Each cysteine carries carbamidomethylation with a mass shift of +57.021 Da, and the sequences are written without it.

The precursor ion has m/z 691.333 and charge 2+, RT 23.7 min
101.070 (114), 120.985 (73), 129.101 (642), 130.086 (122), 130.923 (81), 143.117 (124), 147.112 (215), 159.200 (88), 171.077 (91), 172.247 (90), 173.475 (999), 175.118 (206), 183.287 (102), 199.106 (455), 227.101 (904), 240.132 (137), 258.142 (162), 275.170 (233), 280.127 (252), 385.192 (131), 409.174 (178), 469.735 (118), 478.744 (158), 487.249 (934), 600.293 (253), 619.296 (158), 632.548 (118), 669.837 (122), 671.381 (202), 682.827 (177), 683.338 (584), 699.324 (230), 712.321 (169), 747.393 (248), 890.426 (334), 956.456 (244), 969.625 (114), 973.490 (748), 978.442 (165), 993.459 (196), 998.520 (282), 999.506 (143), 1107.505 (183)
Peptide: [-17.0265]-QAPEPEKTNEQK
Reliability: 99%
Also possible: none close
Mods: cyclisation to pyroglutamate on the N-terminus
Share of listed intensity explained: 48%
Order taken from the database: Q1-A2, P5-E6, T8-N9
Labelled peaks: 101.070 immonium Q, 129.101 y1-H2O, 130.086 y1-NH3, 147.112 y1, 258.142 y2-NH3, 275.170 y2, 280.127 b3, 409.174 b4, 478.744 y8-NH3^2, 487.249 y8^2, 600.293 y10^2, 619.296 y5, 682.827 prec-NH3^2, 699.324 internal-PEKTNE, 747.393 y6, 956.456 y8-NH3, 973.490 y8, 978.442 b9, 1107.505 b10

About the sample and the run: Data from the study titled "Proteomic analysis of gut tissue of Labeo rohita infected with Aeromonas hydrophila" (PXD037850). The analysed material came from Labeo rohita. Digest: trypsin. MS2 spectra: HCD, acquired on Orbitrap Fusion.